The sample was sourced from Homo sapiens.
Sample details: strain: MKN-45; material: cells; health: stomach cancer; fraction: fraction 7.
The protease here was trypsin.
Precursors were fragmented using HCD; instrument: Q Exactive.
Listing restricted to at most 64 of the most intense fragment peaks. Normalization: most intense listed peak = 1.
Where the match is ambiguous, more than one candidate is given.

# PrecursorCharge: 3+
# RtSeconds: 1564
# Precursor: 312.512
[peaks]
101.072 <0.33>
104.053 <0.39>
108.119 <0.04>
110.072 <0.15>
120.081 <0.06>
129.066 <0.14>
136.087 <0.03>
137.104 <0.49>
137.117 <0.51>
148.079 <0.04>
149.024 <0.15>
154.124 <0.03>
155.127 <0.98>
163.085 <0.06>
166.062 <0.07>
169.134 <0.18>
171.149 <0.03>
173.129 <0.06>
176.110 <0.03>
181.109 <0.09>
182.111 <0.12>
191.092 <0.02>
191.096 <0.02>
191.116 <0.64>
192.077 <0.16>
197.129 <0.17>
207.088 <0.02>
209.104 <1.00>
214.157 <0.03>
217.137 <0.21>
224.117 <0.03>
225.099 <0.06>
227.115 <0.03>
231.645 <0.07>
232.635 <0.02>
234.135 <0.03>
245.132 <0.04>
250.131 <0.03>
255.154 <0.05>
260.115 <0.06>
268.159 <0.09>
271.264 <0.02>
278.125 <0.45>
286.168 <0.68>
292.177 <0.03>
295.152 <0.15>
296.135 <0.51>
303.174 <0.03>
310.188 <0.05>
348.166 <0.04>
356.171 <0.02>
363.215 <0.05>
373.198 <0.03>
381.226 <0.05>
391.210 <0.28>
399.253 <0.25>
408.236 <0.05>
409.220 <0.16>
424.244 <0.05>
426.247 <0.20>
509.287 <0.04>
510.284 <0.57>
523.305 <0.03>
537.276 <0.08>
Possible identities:
* AHSIQIMK(+8.01), 99%
Mods: a heavy SILAC label on K8
Molecular formula: C34[13C]6H70N10[15N]2O11S
Share of listed intensity explained: 66%
Bond coverage: 6 of 7
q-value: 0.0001
Protein: Large ribosomal subunit protein eL20 (RPL18A, Q02543)
Residues: 121-128
Neutral mass: 934.514 Da
Residues the ladder does not order: A1-H2
Matched peaks: y1 = 155.127, y2 = 286.168, y3 = 399.253, b2 = 209.104, b3 = 296.135, b4 = 409.220, b5 = 537.276, b7^2+ = 391.210, y1-18 = 137.117, y2-18 = 268.159, y4-17 = 510.284, b2-18 = 191.092, b3-18 = 278.125, a2 = 181.109, a4 = 381.226, a5 = 509.287, int HS-18 = 207.088, int IM-28 = 217.137, int HS = 225.099, int IM = 245.132, immonium Q = 101.072, immonium M = 104.053, immonium H = 110.072